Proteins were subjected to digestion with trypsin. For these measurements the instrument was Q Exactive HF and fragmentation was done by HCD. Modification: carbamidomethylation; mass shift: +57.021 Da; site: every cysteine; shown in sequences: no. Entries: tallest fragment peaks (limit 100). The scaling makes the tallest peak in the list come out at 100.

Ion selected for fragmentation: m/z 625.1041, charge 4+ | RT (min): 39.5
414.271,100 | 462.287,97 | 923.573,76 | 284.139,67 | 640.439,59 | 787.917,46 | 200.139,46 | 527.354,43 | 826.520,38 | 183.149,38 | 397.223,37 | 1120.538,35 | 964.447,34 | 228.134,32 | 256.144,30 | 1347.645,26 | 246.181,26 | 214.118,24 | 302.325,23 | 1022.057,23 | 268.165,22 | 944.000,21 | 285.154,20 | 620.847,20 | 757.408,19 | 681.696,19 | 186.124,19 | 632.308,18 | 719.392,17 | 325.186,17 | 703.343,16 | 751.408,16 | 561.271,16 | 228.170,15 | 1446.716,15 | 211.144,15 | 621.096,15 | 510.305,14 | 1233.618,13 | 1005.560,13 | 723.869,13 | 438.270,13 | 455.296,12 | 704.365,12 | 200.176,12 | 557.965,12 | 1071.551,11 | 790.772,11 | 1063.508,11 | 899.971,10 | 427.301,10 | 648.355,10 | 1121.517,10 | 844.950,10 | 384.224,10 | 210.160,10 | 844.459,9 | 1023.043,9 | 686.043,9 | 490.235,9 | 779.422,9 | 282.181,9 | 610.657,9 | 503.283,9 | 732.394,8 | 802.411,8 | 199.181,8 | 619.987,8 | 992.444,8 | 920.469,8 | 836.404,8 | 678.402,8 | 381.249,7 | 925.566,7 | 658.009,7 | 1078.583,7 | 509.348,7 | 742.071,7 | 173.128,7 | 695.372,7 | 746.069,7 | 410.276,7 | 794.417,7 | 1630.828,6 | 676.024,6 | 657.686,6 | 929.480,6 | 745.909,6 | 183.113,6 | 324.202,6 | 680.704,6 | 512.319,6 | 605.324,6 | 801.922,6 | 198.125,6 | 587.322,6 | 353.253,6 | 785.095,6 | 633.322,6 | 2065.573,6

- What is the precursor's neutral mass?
  In daltons, 2496.387, from (m/z − 1.00728) × 4.

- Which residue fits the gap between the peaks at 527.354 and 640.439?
  The match is leucine or isoleucine (L/I): gap 113.085, residue mass 113.084.

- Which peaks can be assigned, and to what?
  * 414.271 = y4
* 462.287 = y8^2
* 923.573 = y8
* 284.139 = internal PW
* 640.439 = y6
* 787.917 = b15^2
* 200.139 = internal NL-28
* 527.354 = y5
* 826.520 = y7
* 397.223 = internal PWI
* 228.134 = internal NL
* 256.144 = internal PW-28
* 246.181 = y2
* 214.118 = internal VN
* 1022.057 = y19^2
* 268.165 = internal PAV
* 944.000 = y17^2
* 285.154 = internal NLG
* 620.847 = prec-17^4
* 757.408 = y21^3
* 681.696 = y19^3
* 186.124 = internal GK
* 719.392 = y20^3
* 325.186 = b3-17
* 751.408 = b21^3
* 228.170 = b2
* 1446.716 = b14
* 211.144 = b2-17
* 621.096 = prec-17^4 isotope
* 510.305 = internal PWIL
* 723.869 = b14^2
* 438.270 = b4-17
* 455.296 = b4
* 200.176 = a2
* 557.965 = b16^3
* 427.301 = a4
* 384.224 = internal VNLG
* 210.160 = b2-18
* 282.181 = internal LPA
* 610.657 = y16^3
* 619.987 = b17^3
* 920.469 = b17-18^2
* 381.249 = internal LPAV
* 1078.583 = y20^2
* 657.686 = b18^3
* 929.480 = b17^2
* 324.202 = b3-18
* 512.319 = b5
* 587.322 = b11^2

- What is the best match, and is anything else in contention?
  KVNLGVGAYRDESGKPWILPAVK (99%)

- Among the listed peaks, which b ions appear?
  b2, b4, b5, b11, b14, b15, b16, b17, b18 and b21.

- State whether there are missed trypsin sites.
  2 left uncut: after K1 and R10.

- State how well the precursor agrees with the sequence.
  Calculated m/z 625.1036 implies an error of +0.8 ppm.

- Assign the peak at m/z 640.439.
  The m/z 640.439 peak is y6, meaning the last 6 residues (ILPAVK), charge 1+.